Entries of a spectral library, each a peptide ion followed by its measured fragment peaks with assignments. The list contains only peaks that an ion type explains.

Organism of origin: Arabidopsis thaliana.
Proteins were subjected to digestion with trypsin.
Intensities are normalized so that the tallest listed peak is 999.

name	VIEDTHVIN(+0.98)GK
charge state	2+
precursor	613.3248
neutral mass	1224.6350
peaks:
147.113=476 "y1"
185.164=999 "a2"
204.134=349 "y2"
213.160=153 "b2"
319.161=447 "y3"
483.183=143 "EDTH internal"
507.250=72 "y9^2+"
531.307=94 "y5"
695.337=365 "b6"
794.403=114 "b7"
884.441=270 "y8"
995.473=302 "y9-H2O"
1013.484=920 "y9"
1126.580=104 "y10"
Assignment confidence: confident, 98%

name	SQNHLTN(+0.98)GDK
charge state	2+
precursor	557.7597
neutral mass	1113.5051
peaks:
147.113=266 "y1"
216.098=773 "b2"
252.109=185 "NH internal"
262.143=148 "y2"
319.162=999 "y3"
434.189=699 "y4"
439.203=168 "a4"
467.202=294 "b4"
535.239=984 "y5"
549.254=340 "p-NH3^2+"
580.283=270 "b5"
648.318=709 "y6"
681.335=228 "b6"
899.423=719 "y8"
Assignment confidence: confident, 98%

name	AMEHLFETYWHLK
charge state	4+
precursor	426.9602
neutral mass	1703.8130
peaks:
147.112=156 "y1"
159.091=390 "imm(W)"
175.090=376 "a2"
260.197=259 "y2"
362.180=158 "EHL-H2O internal"
373.703=78 "y5^2+"
380.194=270 "EHL internal"
397.254=637 "y3"
398.148=524 "MEH internal"
437.229=256 "WHL internal"
487.207=278 "YWH internal"
511.233=207 "MEHL internal"
527.262=210 "EHLF internal"
583.334=999 "y4"
746.394=607 "y5"
847.445=481 "y6"
958.466=93 "y7-H2O"
976.482=187 "y7"
Assignment confidence: confident, 99%

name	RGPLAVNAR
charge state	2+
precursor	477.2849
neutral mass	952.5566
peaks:
143.117=144 "AV-CO internal"
155.081=40 "GP internal"
157.108=121 "y1-H2O"
158.092=142 "y1-NH3"
171.112=130 "AV internal"
175.118=425 "y1"
197.103=62 "b2-NH3"
343.170=79 "y3-NH3"
424.266=68 "b4"
468.771=999 "p-NH3^2+"
495.302=287 "b5"
530.302=177 "y5"
566.376=175 "a6"
594.373=222 "b6"
643.383=71 "y6"
708.412=181 "b7"
740.439=291 "y7"
751.450=241 "a8"
779.452=179 "b8"
797.461=564 "y8"
Assignment confidence: confident, 99%

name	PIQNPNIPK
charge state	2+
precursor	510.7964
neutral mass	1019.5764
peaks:
147.112=92 "y1"
183.149=999 "a2"
211.143=199 "b2"
212.102=288 "NP internal"
226.154=188 "y2-H2O"
243.106=39 "QN internal"
244.165=723 "y2"
311.207=103 "a3"
325.185=95 "PNI internal"
333.179=48 "y6-NH3^2+"
339.201=490 "b3"
439.228=101 "NPNI internal"
453.244=268 "b4"
568.346=467 "y5"
664.339=234 "b6"
682.381=256 "y6"
777.415=100 "b7"
793.419=416 "y7-NH3"
810.443=742 "y7"
923.526=325 "y8"
Assignment confidence: confident, 99%